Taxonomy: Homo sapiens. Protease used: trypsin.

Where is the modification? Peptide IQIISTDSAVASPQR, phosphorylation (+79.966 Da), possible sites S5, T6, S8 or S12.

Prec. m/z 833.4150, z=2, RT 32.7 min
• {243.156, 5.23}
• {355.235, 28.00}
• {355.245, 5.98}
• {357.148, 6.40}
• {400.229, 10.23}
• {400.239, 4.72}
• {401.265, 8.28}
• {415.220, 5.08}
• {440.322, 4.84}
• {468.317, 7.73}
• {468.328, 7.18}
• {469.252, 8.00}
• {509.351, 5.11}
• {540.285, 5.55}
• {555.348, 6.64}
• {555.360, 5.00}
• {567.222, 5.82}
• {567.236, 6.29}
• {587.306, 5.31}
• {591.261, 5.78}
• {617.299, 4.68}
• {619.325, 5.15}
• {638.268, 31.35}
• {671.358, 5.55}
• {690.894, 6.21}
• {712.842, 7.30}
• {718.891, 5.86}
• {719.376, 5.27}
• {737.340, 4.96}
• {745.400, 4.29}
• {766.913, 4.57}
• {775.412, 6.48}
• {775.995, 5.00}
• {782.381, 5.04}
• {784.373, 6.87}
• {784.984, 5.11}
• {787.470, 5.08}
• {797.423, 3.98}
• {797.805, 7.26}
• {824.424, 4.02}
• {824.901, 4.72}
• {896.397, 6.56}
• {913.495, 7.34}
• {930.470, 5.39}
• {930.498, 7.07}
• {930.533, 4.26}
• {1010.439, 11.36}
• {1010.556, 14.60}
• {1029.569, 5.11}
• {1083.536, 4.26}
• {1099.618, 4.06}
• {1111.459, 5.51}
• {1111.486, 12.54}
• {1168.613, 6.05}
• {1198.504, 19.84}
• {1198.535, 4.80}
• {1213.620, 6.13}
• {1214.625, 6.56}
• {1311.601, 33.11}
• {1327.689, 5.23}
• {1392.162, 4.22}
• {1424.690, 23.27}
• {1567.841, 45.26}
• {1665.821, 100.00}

ion(s): y4 at 567.222, y5 at 638.268 and y6 at 737.340 | fits: S12 | does not fit: S8. Supporting ion data: y4 at 567.222, y5 at 638.268 and y9 at 1010.439. Fit: S12, not T6. y5 at 638.268, y9 at 1010.439 and y10 at 1111.486: consistent with S12, not with S5. Site: S12. Peptide: IQIISTDSAVAS(ph)PQR.

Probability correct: 99%
Peak labels:
- 1665.821: precursor
- 1311.601: y12
- 638.268: y5
- 355.235: b3
- 1424.690: y13
- 1198.504: y11
- 1010.556: b10-H2O
- 1111.486: y10
- 1010.439: y9
- 400.229: y3
- 469.252: y4-H3PO4
- 468.317: b4
- 712.842: y13 2+
- 555.348: b5
- 1214.625: y12-H3PO4 isotope
- 1213.620: y12-H3PO4
- 1168.613: b12-H3PO4
- 567.222: y4
- 540.285: y5-H3PO4
- 737.340: y6
- 440.322: a4
- 824.901: precursor-NH3 2+
- 1099.618: b11
- 824.424: precursor-H2O 2+
- 797.423: y8-H3PO4